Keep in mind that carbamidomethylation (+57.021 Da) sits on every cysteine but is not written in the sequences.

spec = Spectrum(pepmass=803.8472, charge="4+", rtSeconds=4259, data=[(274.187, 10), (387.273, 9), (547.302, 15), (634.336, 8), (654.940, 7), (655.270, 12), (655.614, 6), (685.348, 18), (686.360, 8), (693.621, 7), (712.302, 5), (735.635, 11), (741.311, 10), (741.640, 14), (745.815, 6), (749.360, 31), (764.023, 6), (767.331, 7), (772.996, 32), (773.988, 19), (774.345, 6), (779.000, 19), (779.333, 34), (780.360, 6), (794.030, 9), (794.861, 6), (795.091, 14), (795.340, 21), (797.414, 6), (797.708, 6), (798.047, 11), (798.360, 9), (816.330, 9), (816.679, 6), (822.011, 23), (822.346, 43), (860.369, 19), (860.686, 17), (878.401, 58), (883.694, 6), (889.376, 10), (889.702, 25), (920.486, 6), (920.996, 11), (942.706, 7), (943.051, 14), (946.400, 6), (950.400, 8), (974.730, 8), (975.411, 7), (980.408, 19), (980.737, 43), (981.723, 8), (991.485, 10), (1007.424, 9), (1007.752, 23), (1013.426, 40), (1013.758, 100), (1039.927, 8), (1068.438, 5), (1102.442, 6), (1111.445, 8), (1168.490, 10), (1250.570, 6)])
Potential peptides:
  GDGGRHPSDEAAN(+0.98)GPASGEQADGSLEDSCIVR (0.75)
Neutral mass: 3211.360 Da
Fragment matches:
mz,ion
274.187,y2
387.273,y3
547.302,y4
634.336,y5
654.940,b21^3
655.270,b21^3+i
712.302,b23^3
741.311,b24^3
741.640,b24^3+i
745.815,b16^2
749.360,y6
779.000,b25^3
779.333,b25^3+i
822.011,b26^3
822.346,b26^3+i
860.369,b27^3
878.401,y7
889.376,b28^3
889.702,b28^3+i
942.706,b29^3
946.400,b20^2
980.408,b30^3
980.737,b30^3+i
991.485,y8
1013.426,b31^3
1013.758,b31^3+i
1102.442,b24-H2O^2
1111.445,b24^2
1250.570,y11

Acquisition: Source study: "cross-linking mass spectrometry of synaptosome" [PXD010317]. The sample analysed here came from Mus musculus. Recorded for this sample: run type: fraction series; strain: C57BL/6; material: hippocampus; extract: synaptosome fraction; treatment: DSSO cross-linking; fraction: SCX fraction 17. Cleavage enzyme: trypsin. Data were collected with CID fragmentation on LTQ Orbitrap Elite.